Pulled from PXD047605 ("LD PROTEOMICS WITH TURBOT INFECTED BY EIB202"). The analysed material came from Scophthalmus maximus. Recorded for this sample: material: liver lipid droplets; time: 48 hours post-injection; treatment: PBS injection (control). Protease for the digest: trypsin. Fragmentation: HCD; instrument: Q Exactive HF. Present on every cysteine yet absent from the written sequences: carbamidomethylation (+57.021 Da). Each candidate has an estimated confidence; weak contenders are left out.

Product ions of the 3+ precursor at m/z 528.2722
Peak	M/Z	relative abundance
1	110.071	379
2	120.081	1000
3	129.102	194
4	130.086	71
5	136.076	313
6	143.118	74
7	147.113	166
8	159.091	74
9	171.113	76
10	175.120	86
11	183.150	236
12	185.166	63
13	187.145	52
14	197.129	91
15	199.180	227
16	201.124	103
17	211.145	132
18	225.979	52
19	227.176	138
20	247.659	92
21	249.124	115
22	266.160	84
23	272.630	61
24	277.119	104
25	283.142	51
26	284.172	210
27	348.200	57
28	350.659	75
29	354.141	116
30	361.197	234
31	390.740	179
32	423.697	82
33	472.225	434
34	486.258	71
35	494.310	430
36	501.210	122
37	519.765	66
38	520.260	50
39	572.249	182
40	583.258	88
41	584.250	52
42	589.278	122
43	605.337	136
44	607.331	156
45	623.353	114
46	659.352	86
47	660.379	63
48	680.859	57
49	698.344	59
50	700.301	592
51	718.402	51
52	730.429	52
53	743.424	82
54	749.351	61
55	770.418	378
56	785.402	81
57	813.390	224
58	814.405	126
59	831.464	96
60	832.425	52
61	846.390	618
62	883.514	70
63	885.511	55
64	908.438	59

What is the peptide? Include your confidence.
1. DTHFAQIFEPLHK | 99%

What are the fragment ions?
m/z 110.071: H immonium
m/z 120.081: F immonium
m/z 129.102: y1-18
m/z 130.086: y1-17
m/z 147.113: y1
m/z 183.150: internal PL-28
m/z 211.145: internal PL
m/z 247.659: y4(2+)
m/z 249.124: internal FE-28
m/z 266.160: y2-18
m/z 277.119: internal FE
m/z 284.172: y2
m/z 350.659: b6(2+)
m/z 354.141: b3
m/z 472.225: b8-17(2+)
m/z 494.310: y4
m/z 501.210: b4
m/z 572.249: b5
m/z 605.337: y5-18
m/z 623.353: y5
m/z 700.301: b6
m/z 770.418: y6
m/z 785.402: a7
m/z 813.390: b7
m/z 883.514: y7

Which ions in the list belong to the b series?
b3, b4, b5, b6 and b7.

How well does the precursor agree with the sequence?
Calculated m/z: 528.2719; error: +0.5 ppm.

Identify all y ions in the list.
y1, y2, y4, y5, y6 and y7.